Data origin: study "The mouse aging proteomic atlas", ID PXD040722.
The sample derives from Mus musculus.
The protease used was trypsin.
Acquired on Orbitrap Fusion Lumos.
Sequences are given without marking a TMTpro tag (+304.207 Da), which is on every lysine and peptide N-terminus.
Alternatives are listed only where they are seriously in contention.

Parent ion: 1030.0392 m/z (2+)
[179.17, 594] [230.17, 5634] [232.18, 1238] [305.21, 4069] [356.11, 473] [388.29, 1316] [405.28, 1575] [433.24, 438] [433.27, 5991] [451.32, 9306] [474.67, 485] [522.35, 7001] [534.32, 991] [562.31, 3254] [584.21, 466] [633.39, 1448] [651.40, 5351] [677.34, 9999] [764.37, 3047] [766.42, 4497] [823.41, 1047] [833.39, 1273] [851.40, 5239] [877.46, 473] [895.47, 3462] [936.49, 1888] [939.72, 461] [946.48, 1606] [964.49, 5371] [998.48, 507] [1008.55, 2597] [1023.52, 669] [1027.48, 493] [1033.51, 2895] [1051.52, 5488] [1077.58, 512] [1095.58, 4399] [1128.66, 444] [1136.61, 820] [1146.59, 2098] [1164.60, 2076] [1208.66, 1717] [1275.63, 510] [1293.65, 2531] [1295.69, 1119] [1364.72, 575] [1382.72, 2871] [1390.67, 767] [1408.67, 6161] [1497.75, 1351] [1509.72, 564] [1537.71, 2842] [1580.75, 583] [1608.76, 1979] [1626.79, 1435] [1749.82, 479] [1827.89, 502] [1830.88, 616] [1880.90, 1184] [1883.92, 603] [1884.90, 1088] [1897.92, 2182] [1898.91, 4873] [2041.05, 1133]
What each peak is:
ion	m/z
y1	451.32
y2	522.35
y3	651.40
y4	766.42
y5	895.47
y6	1008.55
y7	1095.58
y8	1208.66
y9	1295.69
y10	1382.72
y11	1497.75
y12	1626.79
b1	433.27
b2	562.31
b3	677.34
b4	764.37
b5	851.40
b6	964.49
b7	1051.52
b8	1164.60
b9	1293.65
b10	1408.67
b11	1537.71
b12	1608.76
y3-18	633.39
y5-18	877.46
y7-18	1077.58
y10-18	1364.72
b5-18	833.39
b6-18	946.48
b7-18	1033.51
b8-18	1146.59
b9-18	1275.63
b10-18	1390.67
a1	405.28
a2	534.32
a5	823.41
a6	936.49
a7	1023.52
a8	1136.61
a11	1509.72
a12	1580.75
intact tag	305.21
Peptide matches:
1) QEDSSLSLEDEAK - high, 99%
Chemical formula: C74[13C]14H145N17[15N]4O34
Error: +1.2 ppm
Intensity explained: 83%
Bonds covered: 12 of 12
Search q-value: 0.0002
Taxon: Mus musculus
Measured neutral mass: 2058.064 Da
Residues the ladder does not order: none